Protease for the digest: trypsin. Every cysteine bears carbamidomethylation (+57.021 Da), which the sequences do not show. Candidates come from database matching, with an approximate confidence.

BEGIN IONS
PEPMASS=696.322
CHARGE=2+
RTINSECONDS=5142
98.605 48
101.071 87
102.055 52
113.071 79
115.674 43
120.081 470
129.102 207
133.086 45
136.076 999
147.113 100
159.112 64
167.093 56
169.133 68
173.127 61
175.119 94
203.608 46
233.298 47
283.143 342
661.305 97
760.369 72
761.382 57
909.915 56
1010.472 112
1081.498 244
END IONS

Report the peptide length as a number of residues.
It has 11 residues.

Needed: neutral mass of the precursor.
1390.629 Da, obtained as 2 × (m/z − 1.00728).

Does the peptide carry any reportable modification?
No modification to report.

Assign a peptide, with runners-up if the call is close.
YFASYVWQGDR
ID confidence: 0.98

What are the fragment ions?
- 101.071: Imm-Q
- 120.081: Imm-F
- 136.076: Imm-Y
- 175.119: y1
- 283.143: a2
- 661.305: y5
- 760.369: y6
- 1010.472: y8
- 1081.498: y9

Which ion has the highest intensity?
m/z 136.076, ion Imm-Y, the immonium ion of tyrosine.

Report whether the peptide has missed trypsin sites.
No missed cleavages.

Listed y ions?
y1, y5, y6, y8 and y9.

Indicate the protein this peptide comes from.
META domain-containing protein (RGC53_01645, A0AAW8XFD2, Helicobacter pylori), residues 128 to 138 (shared; other genes: 19).